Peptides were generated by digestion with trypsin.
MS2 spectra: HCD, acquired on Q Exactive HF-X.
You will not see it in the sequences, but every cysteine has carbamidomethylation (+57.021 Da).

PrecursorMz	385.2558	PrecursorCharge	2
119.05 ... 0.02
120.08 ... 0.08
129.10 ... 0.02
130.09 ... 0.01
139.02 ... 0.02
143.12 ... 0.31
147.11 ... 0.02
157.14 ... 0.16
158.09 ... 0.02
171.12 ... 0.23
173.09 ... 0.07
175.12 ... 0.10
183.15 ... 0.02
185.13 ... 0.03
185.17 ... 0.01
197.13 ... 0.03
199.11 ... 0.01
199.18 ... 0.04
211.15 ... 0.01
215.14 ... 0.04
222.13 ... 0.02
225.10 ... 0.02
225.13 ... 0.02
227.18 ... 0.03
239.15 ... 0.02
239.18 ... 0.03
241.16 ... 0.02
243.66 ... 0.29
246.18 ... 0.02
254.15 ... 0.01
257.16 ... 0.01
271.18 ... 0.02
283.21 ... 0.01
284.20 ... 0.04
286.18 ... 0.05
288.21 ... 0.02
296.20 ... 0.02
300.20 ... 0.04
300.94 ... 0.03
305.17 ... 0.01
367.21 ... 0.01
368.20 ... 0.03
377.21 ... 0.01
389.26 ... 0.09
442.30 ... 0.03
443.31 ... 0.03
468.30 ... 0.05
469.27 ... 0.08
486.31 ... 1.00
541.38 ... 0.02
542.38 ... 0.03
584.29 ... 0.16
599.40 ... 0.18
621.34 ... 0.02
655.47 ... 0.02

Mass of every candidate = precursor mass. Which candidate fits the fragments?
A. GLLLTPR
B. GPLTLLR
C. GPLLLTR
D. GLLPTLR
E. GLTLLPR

D = GLLPTLR. Matched fragment ions of the b and y series: 7 for A, 2 for B, 2 for C, 9 for D and 4 for E.

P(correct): 95%
Annotated peaks:
m/z 143.12: a2
m/z 158.09: y1-NH3
m/z 171.12: b2
m/z 175.12: y1
m/z 183.15: int(LP-CO)
m/z 197.13: int(TL-H2O)
m/z 199.11: int(PT)
m/z 199.18: int(LL-CO)
m/z 211.15: int(LP)
m/z 215.14: int(TL)
m/z 227.18: int(LL)
m/z 243.66: y4(2+)
m/z 271.18: y2-NH3
m/z 284.20: b3
m/z 288.21: y2
m/z 300.20: y5(2+)
m/z 389.26: y3
m/z 468.30: y4-H2O
m/z 486.31: y4
m/z 599.40: y5